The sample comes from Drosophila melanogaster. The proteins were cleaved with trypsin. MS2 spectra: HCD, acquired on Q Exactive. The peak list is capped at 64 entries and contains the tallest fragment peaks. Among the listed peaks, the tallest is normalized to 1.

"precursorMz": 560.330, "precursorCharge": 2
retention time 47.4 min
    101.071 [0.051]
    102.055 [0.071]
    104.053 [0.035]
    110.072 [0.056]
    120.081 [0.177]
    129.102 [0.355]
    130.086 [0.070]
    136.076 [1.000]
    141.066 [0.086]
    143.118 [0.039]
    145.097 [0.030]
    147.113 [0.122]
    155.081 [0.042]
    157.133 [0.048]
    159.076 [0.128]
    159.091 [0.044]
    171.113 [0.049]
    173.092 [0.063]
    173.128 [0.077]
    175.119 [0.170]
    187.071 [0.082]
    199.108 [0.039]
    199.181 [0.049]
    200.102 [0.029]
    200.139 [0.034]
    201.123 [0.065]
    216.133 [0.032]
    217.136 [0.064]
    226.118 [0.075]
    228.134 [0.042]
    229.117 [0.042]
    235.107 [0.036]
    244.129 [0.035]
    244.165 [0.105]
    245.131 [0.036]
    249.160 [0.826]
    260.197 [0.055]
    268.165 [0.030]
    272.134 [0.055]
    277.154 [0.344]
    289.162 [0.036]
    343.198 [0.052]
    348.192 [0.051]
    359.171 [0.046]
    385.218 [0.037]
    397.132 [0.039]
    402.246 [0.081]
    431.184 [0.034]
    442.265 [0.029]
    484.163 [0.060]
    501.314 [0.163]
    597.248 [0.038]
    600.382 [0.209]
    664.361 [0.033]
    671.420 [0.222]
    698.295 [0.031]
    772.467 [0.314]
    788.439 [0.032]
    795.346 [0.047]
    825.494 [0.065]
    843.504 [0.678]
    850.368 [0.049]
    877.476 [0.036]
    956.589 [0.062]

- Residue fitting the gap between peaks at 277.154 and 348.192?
  Gap 71.038: alanine (A), residue mass 71.037.

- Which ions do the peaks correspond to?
  m/z 175.12: y1 +R
m/z 289.16: y2 +N
m/z 402.25: y3 +I
m/z 501.31: y4 +V
m/z 600.38: y5 +V
m/z 671.42: y6 +A
m/z 772.47: y7 +T
m/z 843.50: y8 +A
m/z 956.59: y9 +L
m/z 277.15: b2 +YL
m/z 348.19: b3 +A
m/z 272.13: y2-NH3
m/z 385.22: y3-NH3
m/z 825.49: y8-H2O
m/z 249.16: a2
m/z 143.12: int. AV-CO
m/z 145.10: int. AT-CO
m/z 155.08: int. AT-H2O
m/z 171.11: int. AV
m/z 173.09: int. AT
m/z 200.14: int. IN-CO
m/z 226.12: int. ATA-H2O
m/z 228.13: int. IN
m/z 244.13: int. ATA
m/z 343.20: int. ATAV
m/z 136.08: Imm-Y

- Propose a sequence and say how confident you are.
  YLATAVVINR
Match confidence: 99%

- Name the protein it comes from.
  Eukaryotic translation initiation factor 3 subunit E (eIF3e, O77410), residues 253 to 262.